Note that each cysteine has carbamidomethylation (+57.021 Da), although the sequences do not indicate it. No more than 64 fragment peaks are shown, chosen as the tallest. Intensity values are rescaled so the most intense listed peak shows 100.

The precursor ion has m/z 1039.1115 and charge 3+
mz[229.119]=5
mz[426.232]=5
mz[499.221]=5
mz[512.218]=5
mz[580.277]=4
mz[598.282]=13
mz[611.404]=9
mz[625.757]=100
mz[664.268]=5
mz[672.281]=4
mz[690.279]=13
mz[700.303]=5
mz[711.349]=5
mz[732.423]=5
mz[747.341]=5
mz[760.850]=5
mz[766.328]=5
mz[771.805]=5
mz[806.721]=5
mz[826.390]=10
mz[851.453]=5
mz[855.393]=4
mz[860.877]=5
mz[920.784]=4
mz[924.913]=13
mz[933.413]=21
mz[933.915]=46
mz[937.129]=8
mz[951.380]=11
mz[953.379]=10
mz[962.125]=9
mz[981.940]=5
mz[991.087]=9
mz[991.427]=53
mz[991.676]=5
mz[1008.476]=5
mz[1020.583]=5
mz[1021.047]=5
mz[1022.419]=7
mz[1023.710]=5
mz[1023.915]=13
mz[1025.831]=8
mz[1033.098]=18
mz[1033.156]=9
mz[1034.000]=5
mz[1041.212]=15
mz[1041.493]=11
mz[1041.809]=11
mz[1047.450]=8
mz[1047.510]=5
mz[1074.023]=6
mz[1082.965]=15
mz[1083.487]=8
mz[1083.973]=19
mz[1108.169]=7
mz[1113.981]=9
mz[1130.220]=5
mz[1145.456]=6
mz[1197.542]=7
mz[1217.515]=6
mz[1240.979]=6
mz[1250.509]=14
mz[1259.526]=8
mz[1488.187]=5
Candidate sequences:
- GSPEQVIDGWHYFGYEPMAGETDADMGR (high, 90%)
Formula: C136H191N35O46S2
Precursor mass error: +0.1 ppm
Matched intensity: 44%
Measured neutral mass: 3114.313 Da
Residues the ladder does not order: G1-S2, P3-V6, I7-D8, G9-W10, H11-G14, G20-T22, D23-R28
Ion assignments: 229.12 is internal-ID | 580.28 is b6-H2O | 598.28 is b6 | 625.76 is y12++ | 664.27 is y6 | 690.28 is y13++ | 771.81 is y14++ | 826.39 is b8 | 933.41 is b16++ | 951.38 is y9 | 981.94 is b17++ | 991.09 is y26+++ | 1022.42 is y10 | 1023.92 is y18++ | 1033.10 is precursor-H2O+++ | 1047.45 is b18++ | 1082.97 is b19++ | 1145.46 is y20++ | 1217.52 is b22-H2O++ | 1250.51 is y12 | 1259.53 is y22++

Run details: Biological source: Flavobacterium sp. F52. Enzyme used for proteolysis: trypsin. Instrument = Orbitrap Fusion.